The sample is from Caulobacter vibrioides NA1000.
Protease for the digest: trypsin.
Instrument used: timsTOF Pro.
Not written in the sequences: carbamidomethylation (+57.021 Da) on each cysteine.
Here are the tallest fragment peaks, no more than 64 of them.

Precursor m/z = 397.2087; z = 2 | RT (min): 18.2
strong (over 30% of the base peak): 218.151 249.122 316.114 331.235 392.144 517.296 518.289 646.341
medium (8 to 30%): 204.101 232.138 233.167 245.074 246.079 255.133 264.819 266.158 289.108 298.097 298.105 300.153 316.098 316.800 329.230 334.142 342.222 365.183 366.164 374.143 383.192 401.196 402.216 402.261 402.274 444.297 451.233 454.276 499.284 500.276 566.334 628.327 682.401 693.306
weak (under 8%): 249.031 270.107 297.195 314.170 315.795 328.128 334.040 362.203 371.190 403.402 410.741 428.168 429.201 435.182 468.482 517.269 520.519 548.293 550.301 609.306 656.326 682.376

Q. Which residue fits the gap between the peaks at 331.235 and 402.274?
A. The match is alanine (A): gap 71.039, residue mass 71.037.

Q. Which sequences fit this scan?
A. FEDAIAK
Estimated probability: 0.99

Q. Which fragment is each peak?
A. y2 (218.15); a2 (249.12); internal EDA-H2O (298.11); internal DAI (300.15); internal EDA (316.11); y3 (331.24); b3 (392.14); y4 (402.27); internal EDAI (429.20); y5-H2O (499.28); y5-NH3 (500.28); y5 (517.30); y6-H2O (628.33); y6 (646.34)

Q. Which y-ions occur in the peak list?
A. y2, y3, y4, y5 and y6.